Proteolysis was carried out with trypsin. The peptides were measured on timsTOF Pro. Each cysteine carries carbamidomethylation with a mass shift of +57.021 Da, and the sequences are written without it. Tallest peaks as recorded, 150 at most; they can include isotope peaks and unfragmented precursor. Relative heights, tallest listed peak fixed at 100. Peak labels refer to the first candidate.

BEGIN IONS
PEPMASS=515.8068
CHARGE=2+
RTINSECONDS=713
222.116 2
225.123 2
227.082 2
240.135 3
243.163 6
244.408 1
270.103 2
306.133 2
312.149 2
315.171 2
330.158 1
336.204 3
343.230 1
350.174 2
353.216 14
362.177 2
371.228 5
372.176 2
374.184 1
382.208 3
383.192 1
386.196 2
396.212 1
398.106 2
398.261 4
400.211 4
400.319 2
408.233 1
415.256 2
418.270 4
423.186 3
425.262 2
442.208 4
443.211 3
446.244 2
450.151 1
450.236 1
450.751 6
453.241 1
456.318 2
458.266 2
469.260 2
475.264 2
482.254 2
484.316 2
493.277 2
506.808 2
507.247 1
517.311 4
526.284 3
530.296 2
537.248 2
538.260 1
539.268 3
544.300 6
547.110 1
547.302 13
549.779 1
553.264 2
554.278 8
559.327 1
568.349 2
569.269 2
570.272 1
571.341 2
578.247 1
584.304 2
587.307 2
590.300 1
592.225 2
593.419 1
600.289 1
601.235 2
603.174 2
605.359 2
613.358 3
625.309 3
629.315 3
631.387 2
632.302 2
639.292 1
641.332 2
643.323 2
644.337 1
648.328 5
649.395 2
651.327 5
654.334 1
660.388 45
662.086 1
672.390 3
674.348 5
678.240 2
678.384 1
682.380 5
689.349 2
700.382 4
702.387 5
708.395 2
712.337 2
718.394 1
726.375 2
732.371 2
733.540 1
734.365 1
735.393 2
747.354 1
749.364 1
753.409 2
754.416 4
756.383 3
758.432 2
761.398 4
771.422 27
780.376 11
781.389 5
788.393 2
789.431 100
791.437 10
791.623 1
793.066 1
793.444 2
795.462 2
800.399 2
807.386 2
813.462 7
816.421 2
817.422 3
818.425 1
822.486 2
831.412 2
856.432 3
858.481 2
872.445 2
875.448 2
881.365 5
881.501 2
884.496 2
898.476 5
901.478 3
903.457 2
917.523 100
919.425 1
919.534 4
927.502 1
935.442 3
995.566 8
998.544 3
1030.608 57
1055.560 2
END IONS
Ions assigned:
418.270 y4
547.302 y5 +E
660.388 y6 +L
789.431 y7 +E
917.523 y8 +K
371.228 b3 +LKE
484.316 b4 +L
613.358 b5 +E
700.382 b6 +S
813.462 b7 +L
884.496 b8 +A
771.422 y7-H2O
450.751 y8-NH3^2
353.216 b3-H2O
682.380 b6-H2O
795.462 b7-H2O
343.230 a3
456.318 a4
672.390 a6
506.808 p-H2O^2
1030.608 p
372.176 int(ELE)
Sequence: LKELESLAK
Confidence: 99%
Modifications: none
Formula: C46H83N11O15
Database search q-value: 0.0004
Observed mass: 1029.599 Da